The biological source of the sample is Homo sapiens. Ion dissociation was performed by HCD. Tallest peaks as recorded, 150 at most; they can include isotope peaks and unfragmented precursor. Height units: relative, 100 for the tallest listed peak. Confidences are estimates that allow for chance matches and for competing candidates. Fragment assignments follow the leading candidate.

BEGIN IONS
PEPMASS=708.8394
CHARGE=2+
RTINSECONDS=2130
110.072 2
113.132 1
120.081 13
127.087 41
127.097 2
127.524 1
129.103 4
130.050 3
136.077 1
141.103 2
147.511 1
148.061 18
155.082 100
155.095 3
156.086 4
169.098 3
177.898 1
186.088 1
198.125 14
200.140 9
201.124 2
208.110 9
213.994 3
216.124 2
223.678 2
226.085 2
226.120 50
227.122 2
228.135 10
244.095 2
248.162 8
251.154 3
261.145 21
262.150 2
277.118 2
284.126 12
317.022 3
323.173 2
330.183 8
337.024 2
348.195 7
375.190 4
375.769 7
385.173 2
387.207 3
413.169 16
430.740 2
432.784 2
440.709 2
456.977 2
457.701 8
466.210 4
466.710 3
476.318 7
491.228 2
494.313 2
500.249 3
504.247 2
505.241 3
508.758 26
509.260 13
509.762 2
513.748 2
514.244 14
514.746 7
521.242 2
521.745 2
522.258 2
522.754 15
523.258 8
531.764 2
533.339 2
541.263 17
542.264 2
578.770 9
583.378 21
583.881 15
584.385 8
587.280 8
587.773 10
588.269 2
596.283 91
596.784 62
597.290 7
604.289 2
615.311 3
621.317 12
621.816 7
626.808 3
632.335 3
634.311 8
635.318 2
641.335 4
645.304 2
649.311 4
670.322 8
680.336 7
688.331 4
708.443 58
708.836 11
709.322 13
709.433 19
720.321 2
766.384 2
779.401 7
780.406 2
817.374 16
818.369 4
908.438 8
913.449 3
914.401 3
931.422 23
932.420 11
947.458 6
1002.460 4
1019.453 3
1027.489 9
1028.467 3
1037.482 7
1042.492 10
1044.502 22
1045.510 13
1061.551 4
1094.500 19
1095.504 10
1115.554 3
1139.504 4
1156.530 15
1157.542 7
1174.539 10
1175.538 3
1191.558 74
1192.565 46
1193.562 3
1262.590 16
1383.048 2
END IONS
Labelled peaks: 148.061 y1+ | 261.145 y2+ | 375.190 y3+ | 779.401 y6+ | 908.438 y7+ | 1037.482 y8+ | 1094.500 y9+ | 1191.558 y10+ | 596.283 y10++ | 1262.590 y11+ | 680.336 y12++ | 155.082 b2+ | 226.120 b3+ | 323.173 b4+ | 766.384 b8+ | 913.449 b9+ | 1042.492 b10+ | 521.745 b10++ | 1156.530 b11+ | 578.770 b11++ | 130.050 y1-H2O+ | 1174.539 y10-NH3+ | 587.280 y10-H2O++ | 587.773 y10-NH3++ | 208.110 b3-H2O+ | 491.228 b6-H2O+ | 1139.504 b11-NH3+ | 127.087 a2+ | 198.125 a3+ | 708.836 p++ | 141.103 int PA-CO | 169.098 int PA | 200.140 int NL-CO | 226.085 int EN-H2O | 228.135 int NL | 244.095 int EN | 277.118 int FE | 284.126 int PGE | 413.169 int PGEE | 504.247 int FENL | 541.263 int PGEEK | 688.331 int PGEEKF | 120.081 F immonium | 156.086 b2+ 13C | 227.122 b3+ 13C | 262.150 y2+ 13C | 542.264 int PGEEK 13C | 588.269 y10-NH3++ 13C | 596.784 y10++ 13C | 597.290 y10++ 13C2 | 780.406 y6+ 13C | 1095.504 y9+ 13C | 1157.542 b11+ 13C | 1175.538 y10-NH3+ 13C | 1192.565 y10+ 13C | 1193.562 y10+ 13C2
Assignment: GPAPGEEKFENLE - 99%
Modified residues: none | Elemental formula: C62H93N15O23 | Theoretical neutral mass: 1415.6569 Da | Error: +5.2 ppm | Share of listed intensity explained: 61% | Organism: Homo sapiens | Residues whose order the peaks leave open: none